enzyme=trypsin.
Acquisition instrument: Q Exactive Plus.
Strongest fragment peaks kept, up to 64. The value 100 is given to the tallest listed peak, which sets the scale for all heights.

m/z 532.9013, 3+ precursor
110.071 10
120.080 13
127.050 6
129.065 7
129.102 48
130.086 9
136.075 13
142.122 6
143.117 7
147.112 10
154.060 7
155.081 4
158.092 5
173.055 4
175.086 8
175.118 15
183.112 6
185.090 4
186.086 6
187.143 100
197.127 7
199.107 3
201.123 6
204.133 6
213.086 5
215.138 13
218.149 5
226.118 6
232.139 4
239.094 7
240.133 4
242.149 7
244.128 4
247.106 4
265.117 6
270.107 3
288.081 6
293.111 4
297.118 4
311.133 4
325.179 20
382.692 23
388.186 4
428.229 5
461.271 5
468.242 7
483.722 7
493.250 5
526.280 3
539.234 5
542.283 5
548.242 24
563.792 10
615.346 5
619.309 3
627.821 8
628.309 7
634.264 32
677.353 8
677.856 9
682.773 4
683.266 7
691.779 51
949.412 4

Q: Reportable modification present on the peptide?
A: The answer is no.

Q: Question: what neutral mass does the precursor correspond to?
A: The neutral mass is 1595.682 Da, from (m/z − 1.00728) × 3.

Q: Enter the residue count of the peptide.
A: It contains 14 residues.

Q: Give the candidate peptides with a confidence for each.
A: TIDGDESDDRNFGR
Assignment confidence: 0.99

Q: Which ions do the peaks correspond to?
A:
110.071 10 unassigned
120.080 13 imm F
127.050 6 unassigned
129.065 7 unassigned
129.102 48 unassigned
130.086 9 unassigned
136.075 13 unassigned
142.122 6 unassigned
143.117 7 unassigned
147.112 10 unassigned
154.060 7 unassigned
155.081 4 unassigned
158.092 5 y1-NH3
173.055 4 int(DG)
175.086 8 unassigned
175.118 15 y1
183.112 6 unassigned
185.090 4 unassigned
186.086 6 unassigned
187.143 100 a2
197.127 7 b2-H2O
199.107 3 unassigned
201.123 6 unassigned
204.133 6 unassigned
213.086 5 unassigned
215.138 13 b2
218.149 5 unassigned
226.118 6 unassigned
232.139 4 y2
239.094 7 unassigned
240.133 4 unassigned
242.149 7 unassigned
244.128 4 unassigned
247.106 4 unassigned
265.117 6 unassigned
270.107 3 unassigned
288.081 6 int(DGD)
293.111 4 unassigned
297.118 4 unassigned
311.133 4 unassigned
325.179 20 y5 2+
382.692 23 y6 2+
388.186 4 unassigned
428.229 5 unassigned
461.271 5 unassigned
468.242 7 unassigned
483.722 7 y8 2+
493.250 5 y4
526.280 3 unassigned
539.234 5 y9-H2O 2+
542.283 5 unassigned
548.242 24 y9 2+
563.792 10 unassigned
615.346 5 unassigned
619.309 3 unassigned
627.821 8 unassigned
628.309 7 unassigned
634.264 32 y11 2+
677.353 8 unassigned
677.856 9 unassigned
682.773 4 y12-H2O 2+
683.266 7 y12-NH3 2+
691.779 51 y12 2+
949.412 4 y8-NH3